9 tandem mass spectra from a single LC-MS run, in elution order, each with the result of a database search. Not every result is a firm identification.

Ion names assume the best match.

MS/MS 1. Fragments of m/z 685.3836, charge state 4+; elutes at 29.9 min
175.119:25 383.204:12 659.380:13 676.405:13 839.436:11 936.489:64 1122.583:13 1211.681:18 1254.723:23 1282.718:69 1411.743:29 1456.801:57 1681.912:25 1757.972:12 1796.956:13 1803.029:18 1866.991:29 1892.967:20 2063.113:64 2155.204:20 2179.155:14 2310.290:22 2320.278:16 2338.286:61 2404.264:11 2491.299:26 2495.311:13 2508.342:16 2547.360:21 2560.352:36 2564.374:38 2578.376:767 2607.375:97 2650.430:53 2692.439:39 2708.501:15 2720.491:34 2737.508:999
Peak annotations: nothing assigned
Call: no reliable match
Observed mass: 2737.505 Da

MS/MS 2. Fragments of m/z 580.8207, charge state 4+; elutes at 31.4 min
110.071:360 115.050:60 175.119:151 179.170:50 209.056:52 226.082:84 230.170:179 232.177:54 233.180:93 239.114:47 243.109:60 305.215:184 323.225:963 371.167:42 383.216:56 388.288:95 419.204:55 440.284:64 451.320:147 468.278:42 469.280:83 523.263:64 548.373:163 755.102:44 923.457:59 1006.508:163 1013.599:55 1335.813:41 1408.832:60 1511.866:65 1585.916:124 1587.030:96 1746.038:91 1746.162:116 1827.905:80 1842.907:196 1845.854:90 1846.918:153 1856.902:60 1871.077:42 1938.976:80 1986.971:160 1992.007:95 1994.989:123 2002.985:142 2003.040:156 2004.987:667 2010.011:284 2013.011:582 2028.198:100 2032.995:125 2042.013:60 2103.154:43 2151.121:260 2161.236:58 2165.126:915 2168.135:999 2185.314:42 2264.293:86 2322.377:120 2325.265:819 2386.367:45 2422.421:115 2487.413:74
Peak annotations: nothing assigned
Call: not identified
Observed mass: 2319.254 Da

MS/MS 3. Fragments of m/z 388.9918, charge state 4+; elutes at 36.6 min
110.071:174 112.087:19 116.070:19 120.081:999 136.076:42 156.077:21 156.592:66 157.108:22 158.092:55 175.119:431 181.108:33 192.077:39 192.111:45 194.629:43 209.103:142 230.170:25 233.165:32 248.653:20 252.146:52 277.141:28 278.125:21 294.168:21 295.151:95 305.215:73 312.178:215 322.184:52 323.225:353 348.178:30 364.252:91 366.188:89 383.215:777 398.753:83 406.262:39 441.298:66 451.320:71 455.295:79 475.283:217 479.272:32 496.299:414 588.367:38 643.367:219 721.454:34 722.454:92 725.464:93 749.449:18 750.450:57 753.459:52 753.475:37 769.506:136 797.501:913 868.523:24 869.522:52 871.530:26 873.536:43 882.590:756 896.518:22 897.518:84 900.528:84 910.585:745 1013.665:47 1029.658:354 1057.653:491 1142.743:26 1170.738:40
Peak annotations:
175.119  y(1) +R
312.178  y(2) +H
156.592  y(2) 2+
383.215  y(3) +A
192.111  y(3) 2+
1170.738  b(7)
157.108  y(1)-H2O
158.092  y(1)-NH3
294.168  y(2)-H2O
295.151  y(2)-NH3
366.188  y(3)-NH3
1142.743  a(7)
110.071  imm H
112.087  imm R-NH3
305.215  whole tag
Call: (+304.21)-QLRQLRAAHR
Reliability: 0.30
Observed mass: 1551.938 Da

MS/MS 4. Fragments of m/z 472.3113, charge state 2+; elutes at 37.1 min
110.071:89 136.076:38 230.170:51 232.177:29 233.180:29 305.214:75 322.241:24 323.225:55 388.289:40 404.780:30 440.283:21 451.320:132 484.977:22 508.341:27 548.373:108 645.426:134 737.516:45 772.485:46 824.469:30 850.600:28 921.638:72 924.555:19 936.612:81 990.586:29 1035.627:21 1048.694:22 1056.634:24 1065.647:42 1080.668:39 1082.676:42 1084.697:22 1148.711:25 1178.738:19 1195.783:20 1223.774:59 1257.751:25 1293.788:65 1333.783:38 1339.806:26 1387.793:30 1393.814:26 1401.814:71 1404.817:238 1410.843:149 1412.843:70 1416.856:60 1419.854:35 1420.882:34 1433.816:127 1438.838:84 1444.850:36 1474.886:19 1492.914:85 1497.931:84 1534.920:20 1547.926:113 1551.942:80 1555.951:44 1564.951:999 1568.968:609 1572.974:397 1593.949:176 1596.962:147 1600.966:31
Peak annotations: nothing assigned
Call: not identified
Observed mass: 942.608 Da

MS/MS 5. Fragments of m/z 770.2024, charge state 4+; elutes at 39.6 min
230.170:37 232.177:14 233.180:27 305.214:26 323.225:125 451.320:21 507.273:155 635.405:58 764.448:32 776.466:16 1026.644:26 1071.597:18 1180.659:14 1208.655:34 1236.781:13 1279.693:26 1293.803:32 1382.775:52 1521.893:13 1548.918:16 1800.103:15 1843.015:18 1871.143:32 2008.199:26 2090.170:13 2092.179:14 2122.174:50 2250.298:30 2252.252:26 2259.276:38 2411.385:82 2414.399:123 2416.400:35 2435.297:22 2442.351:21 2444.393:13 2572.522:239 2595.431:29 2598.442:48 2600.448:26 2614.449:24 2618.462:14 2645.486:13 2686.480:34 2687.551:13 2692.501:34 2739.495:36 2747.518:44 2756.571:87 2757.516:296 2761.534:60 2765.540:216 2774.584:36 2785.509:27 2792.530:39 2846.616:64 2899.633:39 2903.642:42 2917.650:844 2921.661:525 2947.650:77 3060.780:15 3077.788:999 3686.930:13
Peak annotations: nothing assigned
Call: unidentified
Observed mass: 3076.780 Da

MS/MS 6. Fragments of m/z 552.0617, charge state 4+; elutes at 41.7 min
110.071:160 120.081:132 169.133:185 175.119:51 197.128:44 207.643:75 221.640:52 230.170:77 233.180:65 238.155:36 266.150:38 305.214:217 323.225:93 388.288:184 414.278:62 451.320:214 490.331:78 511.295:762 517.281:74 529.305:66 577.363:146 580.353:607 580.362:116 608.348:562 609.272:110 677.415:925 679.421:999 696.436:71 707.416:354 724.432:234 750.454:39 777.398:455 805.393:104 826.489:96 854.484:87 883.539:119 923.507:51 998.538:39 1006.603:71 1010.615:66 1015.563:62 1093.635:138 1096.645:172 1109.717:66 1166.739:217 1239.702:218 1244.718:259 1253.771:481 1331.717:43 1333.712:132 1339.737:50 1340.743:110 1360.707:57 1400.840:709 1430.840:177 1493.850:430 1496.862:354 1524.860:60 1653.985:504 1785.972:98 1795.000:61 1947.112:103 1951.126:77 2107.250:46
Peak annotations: nothing assigned
Call: no reliable match
Observed mass: 2204.218 Da

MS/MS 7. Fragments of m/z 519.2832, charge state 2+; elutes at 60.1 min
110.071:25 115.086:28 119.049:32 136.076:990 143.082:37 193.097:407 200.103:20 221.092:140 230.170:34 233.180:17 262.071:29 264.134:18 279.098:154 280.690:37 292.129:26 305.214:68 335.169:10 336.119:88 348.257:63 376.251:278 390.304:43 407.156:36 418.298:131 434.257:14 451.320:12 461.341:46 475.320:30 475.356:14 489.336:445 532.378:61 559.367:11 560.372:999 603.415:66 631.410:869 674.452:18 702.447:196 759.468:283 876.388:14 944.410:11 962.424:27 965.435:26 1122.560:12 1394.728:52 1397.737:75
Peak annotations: nothing assigned
Call: unassigned
Observed mass: 1036.552 Da

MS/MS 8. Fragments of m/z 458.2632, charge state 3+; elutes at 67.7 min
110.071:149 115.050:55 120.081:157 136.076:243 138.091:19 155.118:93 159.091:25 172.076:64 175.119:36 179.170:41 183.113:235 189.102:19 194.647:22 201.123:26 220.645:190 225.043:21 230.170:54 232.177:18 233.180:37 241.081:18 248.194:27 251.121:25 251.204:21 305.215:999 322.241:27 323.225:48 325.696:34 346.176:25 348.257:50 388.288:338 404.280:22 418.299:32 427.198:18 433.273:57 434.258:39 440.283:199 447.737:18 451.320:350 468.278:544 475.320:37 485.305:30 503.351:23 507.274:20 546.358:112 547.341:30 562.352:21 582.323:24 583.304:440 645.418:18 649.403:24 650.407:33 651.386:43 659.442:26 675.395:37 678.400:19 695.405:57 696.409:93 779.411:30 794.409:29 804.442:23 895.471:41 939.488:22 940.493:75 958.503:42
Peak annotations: nothing assigned
Call: not identified
Observed mass: 1371.768 Da

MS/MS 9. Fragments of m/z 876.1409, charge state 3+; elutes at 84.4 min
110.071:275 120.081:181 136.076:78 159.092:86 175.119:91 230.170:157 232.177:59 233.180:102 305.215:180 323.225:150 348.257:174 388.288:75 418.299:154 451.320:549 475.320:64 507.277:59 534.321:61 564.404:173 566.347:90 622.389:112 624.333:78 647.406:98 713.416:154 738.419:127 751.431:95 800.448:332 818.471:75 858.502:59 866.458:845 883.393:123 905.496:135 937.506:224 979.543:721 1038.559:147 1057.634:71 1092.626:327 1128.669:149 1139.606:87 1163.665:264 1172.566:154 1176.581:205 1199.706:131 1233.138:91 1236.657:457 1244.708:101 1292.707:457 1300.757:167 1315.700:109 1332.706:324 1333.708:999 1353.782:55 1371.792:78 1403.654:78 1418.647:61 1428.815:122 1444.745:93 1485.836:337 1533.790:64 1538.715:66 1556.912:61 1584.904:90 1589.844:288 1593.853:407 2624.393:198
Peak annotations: nothing assigned
Call: unassigned
Observed mass: 2625.401 Da

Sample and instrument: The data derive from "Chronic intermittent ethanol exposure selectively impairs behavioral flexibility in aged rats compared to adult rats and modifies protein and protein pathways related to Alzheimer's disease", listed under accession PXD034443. The sample comes from Rattus norvegicus. Conditions of this sample: material: hippocampus; time: aged (70 weeks old at start); tmt mix: ethanol gavage and water gavage rats; fraction: 3. Digestion of the proteins employed trypsin. Instrument of acquisition: Q Exactive HF.